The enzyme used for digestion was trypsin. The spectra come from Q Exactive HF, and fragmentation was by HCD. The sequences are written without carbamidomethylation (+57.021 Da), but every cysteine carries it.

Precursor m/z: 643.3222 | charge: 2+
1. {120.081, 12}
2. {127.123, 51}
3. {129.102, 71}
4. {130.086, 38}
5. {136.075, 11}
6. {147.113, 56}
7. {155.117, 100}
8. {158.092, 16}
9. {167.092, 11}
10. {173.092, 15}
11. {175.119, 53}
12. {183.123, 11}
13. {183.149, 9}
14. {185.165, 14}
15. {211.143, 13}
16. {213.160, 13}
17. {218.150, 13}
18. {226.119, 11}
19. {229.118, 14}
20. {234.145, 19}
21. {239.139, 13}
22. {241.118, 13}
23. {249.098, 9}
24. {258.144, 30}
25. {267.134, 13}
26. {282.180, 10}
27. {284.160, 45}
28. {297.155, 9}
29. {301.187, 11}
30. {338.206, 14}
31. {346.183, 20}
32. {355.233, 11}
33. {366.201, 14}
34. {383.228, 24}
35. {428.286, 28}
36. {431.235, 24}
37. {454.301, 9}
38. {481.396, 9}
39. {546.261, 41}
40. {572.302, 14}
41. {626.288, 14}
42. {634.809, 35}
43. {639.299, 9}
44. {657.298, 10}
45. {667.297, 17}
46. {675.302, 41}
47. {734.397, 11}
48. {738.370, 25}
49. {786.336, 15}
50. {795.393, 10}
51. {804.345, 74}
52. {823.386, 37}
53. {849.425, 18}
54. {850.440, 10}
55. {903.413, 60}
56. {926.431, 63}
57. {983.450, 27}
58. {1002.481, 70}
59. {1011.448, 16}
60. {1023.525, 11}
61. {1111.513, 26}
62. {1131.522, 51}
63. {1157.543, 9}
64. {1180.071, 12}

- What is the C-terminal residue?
  Arginine [R].

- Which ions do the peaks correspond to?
  175.119: y(1) +R | 346.183: y(3) +NG | 546.261: y(5) +AE | 675.302: y(6) +E | 804.345: y(7) +E | 903.413: y(8) +V | 1002.481: y(9) +V | 1131.522: y(10) +E | 155.117: b(1) +[Delta:H(2)C(2)]-K | 284.160: b(2) +E | 383.228: b(3) +V | 1111.513: b(10) | 158.092: y(1)-NH3 | 657.298: y(6)-H2O | 786.336: y(7)-H2O | 267.134: b(2)-NH3 | 366.201: b(3)-NH3 | 127.123: a(1) | 355.233: a(3) | 634.809: prec-NH3(2+) | 229.118: int(EV)

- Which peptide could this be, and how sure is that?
  [Delta:H(2)C(2)]-KEVVEEAENGR
Conf.: high

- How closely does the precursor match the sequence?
  Calc. m/z 643.3228, error -0.9 ppm.

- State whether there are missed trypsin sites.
  Missed cleavages: 1; C-terminal to K1.

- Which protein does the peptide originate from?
  Prothymosin alpha (PTMA, P06454), residues 21 to 31.